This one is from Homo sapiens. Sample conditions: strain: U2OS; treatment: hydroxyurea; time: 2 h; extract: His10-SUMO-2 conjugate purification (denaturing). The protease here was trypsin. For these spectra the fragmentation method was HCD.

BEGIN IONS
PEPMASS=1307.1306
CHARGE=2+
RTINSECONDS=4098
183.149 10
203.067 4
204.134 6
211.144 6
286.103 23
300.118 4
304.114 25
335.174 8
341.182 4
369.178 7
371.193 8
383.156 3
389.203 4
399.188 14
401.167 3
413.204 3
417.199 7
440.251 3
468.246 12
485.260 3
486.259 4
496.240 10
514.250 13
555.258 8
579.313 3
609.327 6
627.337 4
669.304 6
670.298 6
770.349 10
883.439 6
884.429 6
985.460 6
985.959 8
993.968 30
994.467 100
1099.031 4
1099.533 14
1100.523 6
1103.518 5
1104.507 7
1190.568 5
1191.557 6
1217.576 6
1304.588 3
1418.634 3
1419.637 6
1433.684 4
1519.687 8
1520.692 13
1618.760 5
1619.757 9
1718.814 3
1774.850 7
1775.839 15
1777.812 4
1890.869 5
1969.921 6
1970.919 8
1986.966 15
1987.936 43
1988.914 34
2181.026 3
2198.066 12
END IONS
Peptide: SDTIPIPN(+0.98)GVVTNNSGYITNGYMGK
Reliability: fair
Competing matches: SDTIPIPNGVVTN(+0.98)NSGYITNGYMGK, speculative
The site of the modification is ambiguous.
Source protein: FMR1-interacting protein NUFIP2 (NUFIP2, Q7Z417); Protein's organism: Homo sapiens; Observed mass: 2612.247 Da
Explained peaks (top candidate):
b2: 203.067
y2: 204.134
b3-H2O: 286.103
b3: 304.114
y3: 335.174
internal PN(+0.98)GV: 369.178
internal N(+0.98)GVV: 371.193
a4: 389.203
b4-H2O: 399.188
b4: 417.199
internal PN(+0.98)GVV: 468.246
a5: 486.259
b5-H2O: 496.240
b5: 514.250
y5: 555.258
internal PIPN(+0.98)GV: 579.313
b6-H2O: 609.327
b6: 627.337
y6: 669.304
y7: 770.349
y8: 883.439
y19-NH3++: 985.460
y19-NH3++ 13C: 985.959
y19++: 993.968
y21++: 1099.031
y10: 1103.518
y11: 1190.568
y12: 1304.588
y13: 1418.634
y14: 1519.687
y14 13C: 1520.692
y15: 1618.760
y15 13C: 1619.757
y17: 1774.850
y19-NH3: 1969.921
y19-NH3 13C: 1970.919